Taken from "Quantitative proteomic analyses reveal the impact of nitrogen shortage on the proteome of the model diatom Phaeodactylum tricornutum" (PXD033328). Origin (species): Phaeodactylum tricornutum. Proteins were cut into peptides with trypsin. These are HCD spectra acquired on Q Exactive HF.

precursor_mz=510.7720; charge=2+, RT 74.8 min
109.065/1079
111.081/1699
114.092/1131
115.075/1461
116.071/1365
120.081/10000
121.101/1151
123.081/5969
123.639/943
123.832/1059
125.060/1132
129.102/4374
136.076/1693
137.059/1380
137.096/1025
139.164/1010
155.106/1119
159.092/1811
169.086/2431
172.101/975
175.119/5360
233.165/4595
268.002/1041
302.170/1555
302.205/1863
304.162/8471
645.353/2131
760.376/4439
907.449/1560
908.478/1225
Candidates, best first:
  IFDLLDER [0.99]
Modified residues: none; Formula: C46H73N11O15; Monoisotopic mass: 1019.5288 Da; Precursor mass error: +0.7 ppm; Matched intensity: 49%; Backbone bonds with an ion: 5 of 7; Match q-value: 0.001; Protein: VWFA domain-containing protein (PHATR_46842, B5Y3Y2); Residues: 308-315; Species: Phaeodactylum tricornutum; Precursor neutral mass: 1019.529 Da; Order not shown by the fragments: L4-D6
Fragment annotation:
109.065/1079 (?)
111.081/1699 (?)
114.092/1131 (?)
115.075/1461 (?)
116.071/1365 (?)
120.081/10000 (imm F)
121.101/1151 (?)
123.081/5969 (?)
123.639/943 (?)
123.832/1059 (?)
125.060/1132 (?)
129.102/4374 (?)
136.076/1693 (?)
137.059/1380 (?)
137.096/1025 (?)
139.164/1010 (?)
155.106/1119 (?)
159.092/1811 (?)
169.086/2431 (?)
172.101/975 (?)
175.119/5360 (y1)
233.165/4595 (a2)
268.002/1041 (?)
302.170/1555 (?)
302.205/1863 (?)
304.162/8471 (y2)
645.353/2131 (y5)
760.376/4439 (y6)
907.449/1560 (y7)
908.478/1225 (?)